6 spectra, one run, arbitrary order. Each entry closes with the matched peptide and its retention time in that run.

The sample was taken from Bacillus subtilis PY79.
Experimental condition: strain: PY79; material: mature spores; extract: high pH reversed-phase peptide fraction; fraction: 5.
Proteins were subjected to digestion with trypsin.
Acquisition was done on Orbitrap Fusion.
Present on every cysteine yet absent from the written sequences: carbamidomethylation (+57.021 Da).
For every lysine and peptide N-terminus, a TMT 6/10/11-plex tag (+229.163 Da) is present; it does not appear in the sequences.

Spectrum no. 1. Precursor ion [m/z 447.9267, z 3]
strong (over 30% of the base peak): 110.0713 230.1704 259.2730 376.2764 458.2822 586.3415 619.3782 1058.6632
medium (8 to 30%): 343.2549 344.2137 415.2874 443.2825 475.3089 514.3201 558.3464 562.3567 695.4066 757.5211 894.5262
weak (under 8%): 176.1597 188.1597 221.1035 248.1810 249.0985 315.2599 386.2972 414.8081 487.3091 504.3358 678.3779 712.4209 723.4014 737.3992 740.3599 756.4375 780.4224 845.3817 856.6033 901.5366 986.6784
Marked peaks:
110.0713	Imm-H
230.1704	whole tag
315.2599	a1
343.2549	b1
376.2764	y1
458.2822	b2
558.3464	a3
562.3567	y2
586.3415	b3
619.3782	y3
695.4066	a4
723.4014	b4
756.4375	y4
780.4224	b5
Candidate: LN(deam)QHGWK
Confidence in the match: very strong, 99%
Retention time: 40.1 min

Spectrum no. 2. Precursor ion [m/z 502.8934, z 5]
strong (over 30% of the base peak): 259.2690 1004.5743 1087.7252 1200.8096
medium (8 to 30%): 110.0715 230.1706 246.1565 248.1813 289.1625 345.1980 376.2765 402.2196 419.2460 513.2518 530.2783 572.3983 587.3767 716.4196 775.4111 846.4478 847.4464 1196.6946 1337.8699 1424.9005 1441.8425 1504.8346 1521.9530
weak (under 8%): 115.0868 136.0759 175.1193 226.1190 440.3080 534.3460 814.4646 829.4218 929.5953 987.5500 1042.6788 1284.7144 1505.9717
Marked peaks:
110.0715	Imm-H
136.0759	Imm-Y
230.1706	whole tag
345.1980	b1
376.2765	y1
402.2196	b2
513.2518	b3-NH3
530.2783	b3
572.3983	y3
1087.7252	y6
1200.8096	y7
1337.8699	y8
1424.9005	y9
1521.9530	y10
Candidate: N(deam)GQPQYAPSHLGTKPVK
Confidence in the match: very strong, 99%
Retention time: 41.4 min

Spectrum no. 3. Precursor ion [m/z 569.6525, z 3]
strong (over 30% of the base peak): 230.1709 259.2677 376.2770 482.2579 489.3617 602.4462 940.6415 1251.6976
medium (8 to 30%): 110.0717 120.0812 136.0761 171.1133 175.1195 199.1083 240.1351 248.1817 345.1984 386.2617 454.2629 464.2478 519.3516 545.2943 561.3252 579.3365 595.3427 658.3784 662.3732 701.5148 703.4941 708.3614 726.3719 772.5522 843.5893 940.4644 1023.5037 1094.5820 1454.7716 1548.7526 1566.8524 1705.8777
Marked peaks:
120.0812	Imm-F
136.0761	Imm-Y
230.1709	whole tag
376.2770	y1
489.3617	y2
561.3252	b3-H2O
579.3365	b3
602.4462	y3
662.3732	b4-CH4SO
703.4941	y4
708.3614	b4-H2O
726.3719	b4
940.4644	b6-CH4SO
Candidate: FTTM(ox)YDTILK
Confidence in the match: very strong, 99%
Retention time: 70.9 min

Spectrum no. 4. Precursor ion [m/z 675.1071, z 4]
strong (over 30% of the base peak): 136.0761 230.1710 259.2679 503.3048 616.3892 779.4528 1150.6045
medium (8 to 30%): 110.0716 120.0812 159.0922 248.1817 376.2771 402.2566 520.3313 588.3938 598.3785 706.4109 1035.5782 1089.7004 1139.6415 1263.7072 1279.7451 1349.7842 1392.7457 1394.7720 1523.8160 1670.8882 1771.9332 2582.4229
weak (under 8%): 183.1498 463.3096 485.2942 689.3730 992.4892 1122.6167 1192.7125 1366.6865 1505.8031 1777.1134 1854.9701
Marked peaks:
120.0812	Imm-F
136.0761	Imm-Y
159.0922	Imm-W
230.1710	whole tag
376.2771	y1
402.2566	b2
463.3096	y2
485.2942	b3-H2O
503.3048	b3
520.3313	y3
588.3938	a4
598.3785	b4-H2O
616.3892	b4
689.3730	int EN(deam)SK
706.4109	y4
779.4528	b5
1192.7125	y6
1279.7451	y7
1394.7720	y8
1505.8031	y9-H2O
1523.8160	y9
1670.8882	y10
1771.9332	y11
1854.9701	y12-CH4SO
Candidate: TATIYM(ox)TFEN(deam)SKEWGSK
Confidence in the match: very strong, 98%
Retention time: 75.8 min

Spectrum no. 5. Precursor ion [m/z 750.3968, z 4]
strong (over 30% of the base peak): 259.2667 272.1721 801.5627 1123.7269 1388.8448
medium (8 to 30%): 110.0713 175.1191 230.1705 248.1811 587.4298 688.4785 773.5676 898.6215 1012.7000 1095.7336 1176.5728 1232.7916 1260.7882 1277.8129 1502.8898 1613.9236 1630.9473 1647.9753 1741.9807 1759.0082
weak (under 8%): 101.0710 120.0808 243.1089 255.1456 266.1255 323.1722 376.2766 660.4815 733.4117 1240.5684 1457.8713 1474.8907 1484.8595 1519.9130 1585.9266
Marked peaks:
101.0710	Imm-Q
110.0713	Imm-H
120.0808	Imm-F
175.1191	y1
230.1705	whole tag
243.1089	int QN
255.1456	y2-NH3
266.1255	int QH
272.1721	y2
323.1722	int PPQ
587.4298	b1
660.4815	a2
688.4785	b2
773.5676	a3
801.5627	b3
898.6215	b4
1095.7336	a6
1123.7269	b6
1176.5728	y10-CH4SO
1232.7916	a7
1240.5684	y10
1260.7882	b7
1388.8448	b8
1474.8907	a9
1502.8898	b9
1613.9236	b10-NH3
1630.9473	b10
1741.9807	b11-NH3
1759.0082	b11
Candidate: KTLPPQHQNQQPGFEYLM(ox)DPR
Confidence in the match: strong, 90%
Not ruled out: KTLPPQHQNQQP(ox)GFEYLMDPR - very weak, 5%
Retention time: 48.4 min

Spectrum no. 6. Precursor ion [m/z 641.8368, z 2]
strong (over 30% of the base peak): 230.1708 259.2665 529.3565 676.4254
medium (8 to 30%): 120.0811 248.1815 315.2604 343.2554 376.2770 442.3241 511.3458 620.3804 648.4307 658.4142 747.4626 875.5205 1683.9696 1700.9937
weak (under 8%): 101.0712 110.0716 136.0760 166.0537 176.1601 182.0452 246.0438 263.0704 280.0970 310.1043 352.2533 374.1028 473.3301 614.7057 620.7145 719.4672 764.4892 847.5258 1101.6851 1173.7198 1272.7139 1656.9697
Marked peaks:
101.0712	Imm-Q
120.0811	Imm-F
166.0537	y1
230.1708	whole tag
263.0704	y2-NH3
280.0970	y2
315.2604	a1
343.2554	b1
442.3241	b2
511.3458	b3-H2O
529.3565	b3
648.4307	a4
658.4142	b4-H2O
676.4254	b4
719.4672	a5
747.4626	b5
847.5258	a6
875.5205	b6
Candidate: LVSFAQQNM(ox)
Confidence in the match: very strong, 99%
Retention time: 57.9 min